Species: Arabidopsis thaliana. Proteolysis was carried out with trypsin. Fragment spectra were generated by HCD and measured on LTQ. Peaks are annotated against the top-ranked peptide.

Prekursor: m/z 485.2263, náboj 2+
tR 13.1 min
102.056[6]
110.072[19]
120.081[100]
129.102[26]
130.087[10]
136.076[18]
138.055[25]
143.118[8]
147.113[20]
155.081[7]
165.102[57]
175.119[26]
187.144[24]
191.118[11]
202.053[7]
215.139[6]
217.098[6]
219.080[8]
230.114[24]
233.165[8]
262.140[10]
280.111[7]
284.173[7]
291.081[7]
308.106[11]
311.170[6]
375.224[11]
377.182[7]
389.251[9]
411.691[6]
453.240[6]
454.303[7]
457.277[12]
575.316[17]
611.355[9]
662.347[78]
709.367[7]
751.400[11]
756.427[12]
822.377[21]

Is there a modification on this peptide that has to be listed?
Yes, the peptide is modified: carbamidomethylation on C2.

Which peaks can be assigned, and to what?
175.119 is y1, 389.251 is y3, 575.316 is y5, 662.347 is y6, 822.377 is y7, 411.691 is y7^2, 308.106 is b2, 280.111 is a2, 187.144 is internal-IT-28, 215.139 is internal-IT, 102.056 is imm. E, 120.081 is imm. F

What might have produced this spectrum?
FC[+57.0215]SGEITR
Certainty: confident
Alternatives: none close

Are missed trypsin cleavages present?
No.

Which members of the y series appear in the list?
y1, y3, y5, y6 and y7.